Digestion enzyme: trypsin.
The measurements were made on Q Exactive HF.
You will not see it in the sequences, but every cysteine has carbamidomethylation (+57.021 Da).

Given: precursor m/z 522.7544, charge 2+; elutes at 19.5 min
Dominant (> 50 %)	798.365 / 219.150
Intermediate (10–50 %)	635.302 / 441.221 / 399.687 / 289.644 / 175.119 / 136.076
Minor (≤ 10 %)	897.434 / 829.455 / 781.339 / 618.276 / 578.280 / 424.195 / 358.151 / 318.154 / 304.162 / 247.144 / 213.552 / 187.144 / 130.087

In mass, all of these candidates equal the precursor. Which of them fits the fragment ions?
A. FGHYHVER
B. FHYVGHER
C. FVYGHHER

Answer: C
Matched b and y ions: 3 for A, 4 for B and 11 for C.

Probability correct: 99%
Ions assigned: [(175.12, "y1"), (304.16, "y2"), (441.22, "y3"), (578.28, "y4"), (289.64, "y4++"), (635.30, "y5"), (318.15, "y5++"), (798.37, "y6"), (399.69, "y6++"), (897.43, "y7"), (247.14, "b2"), (424.20, "y3-NH3"), (618.28, "y5-NH3"), (781.34, "y6-NH3"), (219.15, "a2"), (358.15, "YGH internal"), (136.08, "Y immonium")]